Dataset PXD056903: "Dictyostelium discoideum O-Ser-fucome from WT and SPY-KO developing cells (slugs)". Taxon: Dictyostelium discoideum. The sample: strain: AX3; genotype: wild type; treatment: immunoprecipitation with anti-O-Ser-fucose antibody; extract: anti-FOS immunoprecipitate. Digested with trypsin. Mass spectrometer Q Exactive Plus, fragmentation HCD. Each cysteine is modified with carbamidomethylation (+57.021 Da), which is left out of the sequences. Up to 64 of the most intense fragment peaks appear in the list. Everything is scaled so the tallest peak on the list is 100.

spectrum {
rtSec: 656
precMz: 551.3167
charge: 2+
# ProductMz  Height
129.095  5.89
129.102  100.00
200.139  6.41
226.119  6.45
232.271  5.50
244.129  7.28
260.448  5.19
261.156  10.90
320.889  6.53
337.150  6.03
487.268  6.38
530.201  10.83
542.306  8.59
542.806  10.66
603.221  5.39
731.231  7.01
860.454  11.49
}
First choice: KINIEDKNK
ID confidence: 90%
Modified residues: none | Chemical formula: C47H84N14O16 | Calculated mass: 1100.6190 Da | Intensity explained: 70% | Bond coverage: 3 of 8 | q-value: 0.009 | Protein's organism: Dictyostelium discoideum | Observed mass: 1100.619 Da | Order taken from the database: N3-K7, N8-K9
Interpreted peaks: 261.16 [y2], 860.45 [y7], 487.27 [y8++], 129.10 [y1-H2O], 244.13 [y2-NH3], 542.31 [prec-H2O++], 542.81 [prec-NH3++]